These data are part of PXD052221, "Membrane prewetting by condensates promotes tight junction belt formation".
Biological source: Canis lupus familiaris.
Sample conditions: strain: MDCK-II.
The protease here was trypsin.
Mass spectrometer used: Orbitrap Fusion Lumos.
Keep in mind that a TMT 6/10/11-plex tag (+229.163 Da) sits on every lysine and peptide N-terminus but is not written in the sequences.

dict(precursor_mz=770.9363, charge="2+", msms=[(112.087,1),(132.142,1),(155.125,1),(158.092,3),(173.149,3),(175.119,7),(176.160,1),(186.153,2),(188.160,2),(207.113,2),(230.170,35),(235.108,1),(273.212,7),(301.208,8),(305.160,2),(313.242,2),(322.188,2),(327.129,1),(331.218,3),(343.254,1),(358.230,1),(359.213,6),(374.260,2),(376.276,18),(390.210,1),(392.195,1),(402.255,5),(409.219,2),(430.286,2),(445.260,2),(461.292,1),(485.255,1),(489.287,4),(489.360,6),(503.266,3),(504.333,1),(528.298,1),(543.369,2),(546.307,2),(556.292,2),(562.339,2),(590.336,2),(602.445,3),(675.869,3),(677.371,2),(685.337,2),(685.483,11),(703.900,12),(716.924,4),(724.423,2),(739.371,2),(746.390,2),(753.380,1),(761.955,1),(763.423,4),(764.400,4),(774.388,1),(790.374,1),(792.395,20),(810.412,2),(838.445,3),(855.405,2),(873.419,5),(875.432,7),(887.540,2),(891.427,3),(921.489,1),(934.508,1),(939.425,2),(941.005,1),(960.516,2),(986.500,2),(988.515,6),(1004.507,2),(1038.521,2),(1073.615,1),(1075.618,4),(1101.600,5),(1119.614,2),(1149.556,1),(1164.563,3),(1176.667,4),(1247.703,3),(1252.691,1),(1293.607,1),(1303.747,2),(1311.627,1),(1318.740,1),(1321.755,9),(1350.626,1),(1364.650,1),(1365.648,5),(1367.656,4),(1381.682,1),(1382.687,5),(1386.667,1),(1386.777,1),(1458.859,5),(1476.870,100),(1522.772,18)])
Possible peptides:
1. ATSTSDM[Oxidation]LLK 0.99
Modifications: oxidation on M7
Explained intensity: 36%
Bond coverage: 9 of 9
Taxon: Canis lupus
Precursor neutral mass: 1539.858 Da
Stretches of unproven order: none
Fragment matches:
376.276: y1
489.360: y2
602.445: y3
301.208: b1
402.255: b2
489.287: b3
590.336: b4
677.371: b5
792.395: b6
939.425: b7
685.483: y4-CH4SO
887.540: y6-CH4SO
934.508: y6-NH3
1075.618: y8-CH4SO
1176.667: y9-CH4SO
774.388: b6-H2O
875.432: b7-CH4SO
988.515: b8-CH4SO
1101.600: b9-CH4SO
273.212: a1
374.260: a2
461.292: a3
562.339: a4
764.400: a6
230.170: whole tag